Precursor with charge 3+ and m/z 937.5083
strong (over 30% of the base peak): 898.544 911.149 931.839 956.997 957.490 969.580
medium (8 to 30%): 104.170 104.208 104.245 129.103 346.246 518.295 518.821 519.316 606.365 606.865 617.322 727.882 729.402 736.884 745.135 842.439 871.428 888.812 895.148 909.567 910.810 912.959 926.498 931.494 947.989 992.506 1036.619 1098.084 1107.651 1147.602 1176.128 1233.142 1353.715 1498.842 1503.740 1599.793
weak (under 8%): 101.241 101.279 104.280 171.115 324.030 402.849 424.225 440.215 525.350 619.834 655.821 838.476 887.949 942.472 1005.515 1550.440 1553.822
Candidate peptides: {"GIVVREPSVVAMDMDNKAPLAVGDKAK": 0.90}
PTMs: none
Formula: C121H208N34O38S2
Calculated mass: 2809.4830 Da
Mass error: +7.1 ppm
Explained intensity: 52%
Bond coverage: 12 of 26
Protein match: Cell shape-determining protein MreB (mreB, A0A8S0W1K4)
Neutral mass: 2809.503 Da
Residues the ladder does not order: G1-I2, V3-R5, E6-S8, M12-D13, M14-D15, N16-K17, L20-V22, G23-D24, K25-K27
Peak assignments:
mz,ion
129.10,y1-H2O
171.12,b2
346.25,y3
518.30,y5
518.82,b10++
525.35,b5
606.37,y12++
606.87,y12++ 13C
729.40,y14++
838.48,b8
887.95,y17++
898.54,y9
912.96,b17-NH3++
931.49,parent-H2O+++
931.84,parent-NH3+++
947.99,b18-H2O++
957.00,b18++
957.49,b18++ 13C
969.58,y10
1005.52,b19++
1036.62,b10
1107.65,b11
1233.14,b24++
1353.72,b13
1599.79,b15

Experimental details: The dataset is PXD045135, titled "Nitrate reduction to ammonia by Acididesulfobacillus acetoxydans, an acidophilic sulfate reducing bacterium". The sample material stems from Acididesulfobacillus acetoxydans. The sample: strain: DSM 29876; material: cells; medium: anoxic basal medium with glycerol and yeast extract; time: mid-exponential phase; treatment: sulfate as electron acceptor (20 mM sulfate). The digesting enzyme was trypsin. The mass spectrometer used was Orbitrap Exploris 480, with HCD as the fragmentation method.